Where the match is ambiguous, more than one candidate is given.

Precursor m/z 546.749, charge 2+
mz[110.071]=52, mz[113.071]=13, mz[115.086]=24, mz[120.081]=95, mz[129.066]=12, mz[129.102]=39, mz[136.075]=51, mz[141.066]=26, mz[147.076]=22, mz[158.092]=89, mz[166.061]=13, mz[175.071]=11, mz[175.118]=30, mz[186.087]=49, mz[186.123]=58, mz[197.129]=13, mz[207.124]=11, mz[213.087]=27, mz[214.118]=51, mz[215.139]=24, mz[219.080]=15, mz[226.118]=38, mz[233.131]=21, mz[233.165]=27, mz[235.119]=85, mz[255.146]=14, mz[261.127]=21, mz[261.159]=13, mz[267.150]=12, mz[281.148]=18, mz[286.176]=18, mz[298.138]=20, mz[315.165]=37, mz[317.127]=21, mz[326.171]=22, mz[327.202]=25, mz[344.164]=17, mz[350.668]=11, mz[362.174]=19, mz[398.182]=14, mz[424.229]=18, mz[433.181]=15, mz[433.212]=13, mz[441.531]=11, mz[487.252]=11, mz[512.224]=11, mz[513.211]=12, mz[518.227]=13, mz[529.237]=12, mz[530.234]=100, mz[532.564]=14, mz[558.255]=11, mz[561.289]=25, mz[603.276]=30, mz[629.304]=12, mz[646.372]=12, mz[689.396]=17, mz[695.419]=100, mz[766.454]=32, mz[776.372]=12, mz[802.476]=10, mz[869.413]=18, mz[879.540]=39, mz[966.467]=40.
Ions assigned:
433.181 → y3
530.234 → y4
629.304 → y5
776.372 → y6
186.087 → b2
317.127 → b3
512.224 → y4-H2O
513.211 → y4-NH3
158.092 → a2
398.182 → int PHY
110.071 → imm. H
120.081 → imm. F
136.075 → imm. Y
Assignment: NAMFVPHYN
ID confidence: 99%
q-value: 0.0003
Measured neutral mass: 1091.483 Da
Termini: one end was not made by the enzyme

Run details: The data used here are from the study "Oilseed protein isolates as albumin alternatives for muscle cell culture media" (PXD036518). Alkaline extraction (pH 12.5), acid precipitation (pH 4.5), resolubilization at pH 7.2, 3 kDa ultrafiltration; DTT/IAA, S-trap trypsin digestion; nanoLC C18 100-min gradient, Orbitrap Exploris 480 DDA. Recorded for this sample: organism: Glycine max; material: soybean protein isolate; extract: alkaline extraction, acid precipitation, soluble at pH 7.2, ultrafiltration 3 kDa. Protease used: trypsin. The spectra come from Orbitrap Exploris 480, and fragmentation was by HCD.